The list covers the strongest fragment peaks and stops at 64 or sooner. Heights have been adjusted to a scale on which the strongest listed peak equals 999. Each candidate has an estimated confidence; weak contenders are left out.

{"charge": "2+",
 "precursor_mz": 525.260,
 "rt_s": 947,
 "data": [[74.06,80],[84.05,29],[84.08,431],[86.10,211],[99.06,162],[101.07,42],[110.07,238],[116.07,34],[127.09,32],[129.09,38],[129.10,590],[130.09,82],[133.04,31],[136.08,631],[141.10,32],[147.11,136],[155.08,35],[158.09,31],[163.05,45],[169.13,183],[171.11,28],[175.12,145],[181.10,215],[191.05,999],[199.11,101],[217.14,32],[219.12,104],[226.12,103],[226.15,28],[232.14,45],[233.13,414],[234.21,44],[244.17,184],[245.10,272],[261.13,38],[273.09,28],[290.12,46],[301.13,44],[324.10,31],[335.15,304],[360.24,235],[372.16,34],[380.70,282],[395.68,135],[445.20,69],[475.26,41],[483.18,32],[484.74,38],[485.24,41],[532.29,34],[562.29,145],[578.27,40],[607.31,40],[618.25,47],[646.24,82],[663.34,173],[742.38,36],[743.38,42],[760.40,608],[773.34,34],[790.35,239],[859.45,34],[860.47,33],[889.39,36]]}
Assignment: (carb)-M(ox)VPTSDKGR
Match confidence: 90%
PTMs: carbamylation on the N-terminus and oxidation on M1; Elemental formula: C41H72N14O16S; Calculated monoisotopic mass: 1048.4971 Da; Bond coverage: 8 of 8; Observed mass: 1048.505 Da; Residues the ladder does not order: none
Identified fragments: b1 191.05, y7 760.40, imm. K-NH3 84.08, y7++ 380.70, y3 360.24, y6 663.34, y1 175.12, y5 562.29, b2-CH4SO 226.12, imm. T 74.06, b2 290.12, a1 163.05, y2 232.14, y7-NH3 743.38, y4 475.26, y7-H2O 742.38, y1-NH3 158.09

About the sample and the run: Material from Homo sapiens was analysed. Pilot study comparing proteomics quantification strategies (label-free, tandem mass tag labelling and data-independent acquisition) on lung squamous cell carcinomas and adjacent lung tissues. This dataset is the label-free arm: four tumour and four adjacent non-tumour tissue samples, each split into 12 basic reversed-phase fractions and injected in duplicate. The sample: material: lung tissue; clinical group: lung squamous cell carcinoma tumor; method: label-free LC-MS/MS, Q Exactive, basic reversed-phase fractionation; fraction: bRPLC fraction 01. Peptides were generated by digestion with trypsin. Fragmentation by HCD.